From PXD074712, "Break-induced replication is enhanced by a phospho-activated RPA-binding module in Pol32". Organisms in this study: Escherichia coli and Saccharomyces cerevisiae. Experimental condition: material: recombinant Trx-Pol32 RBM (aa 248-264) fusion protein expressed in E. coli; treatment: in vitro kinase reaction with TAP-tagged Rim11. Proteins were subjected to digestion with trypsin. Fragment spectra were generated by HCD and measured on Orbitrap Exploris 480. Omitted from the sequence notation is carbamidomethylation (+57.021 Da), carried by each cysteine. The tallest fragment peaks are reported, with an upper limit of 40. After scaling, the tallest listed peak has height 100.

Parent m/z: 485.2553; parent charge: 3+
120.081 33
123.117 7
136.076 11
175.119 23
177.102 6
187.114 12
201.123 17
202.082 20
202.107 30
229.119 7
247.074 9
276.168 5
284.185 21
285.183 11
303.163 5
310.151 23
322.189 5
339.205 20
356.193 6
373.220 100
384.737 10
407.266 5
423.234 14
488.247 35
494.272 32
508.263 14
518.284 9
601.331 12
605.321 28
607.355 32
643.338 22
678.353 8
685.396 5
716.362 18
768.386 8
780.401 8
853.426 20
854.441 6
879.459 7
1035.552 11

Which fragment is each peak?
175.119 is y_1 | 276.168 is y_2 | 373.220 is y_3 | 187.114 is y_3^2 | 488.247 is y_4 | 601.331 is y_5 | 716.362 is y_6 | 310.151 is b_3 | 423.234 is b_4 | 494.272 is b_5 | 607.355 is b_6 | 853.426 is b_8 | 356.193 is y_3-NH3 | 201.123 is int(DI-CO) | 229.119 is int(DI) | 247.074 is int(MD) | 322.189 is int(AHI)

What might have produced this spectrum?
TAHIALMDIDPTR
P(correct): 0.99
Close rivals: none found

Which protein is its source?
Alpha-galactosidase (melA, P06720, Escherichia coli), residues 33 to 45.

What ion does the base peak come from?
At m/z 373.220: y_3, corresponding to the last 3 residues (PTR), charge 1+.

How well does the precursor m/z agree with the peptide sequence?
Calculated m/z 485.2538 implies an error of +3.1 ppm.

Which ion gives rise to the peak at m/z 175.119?
mz=175.119; ion=y_1; description=the last residue (R), charge 1+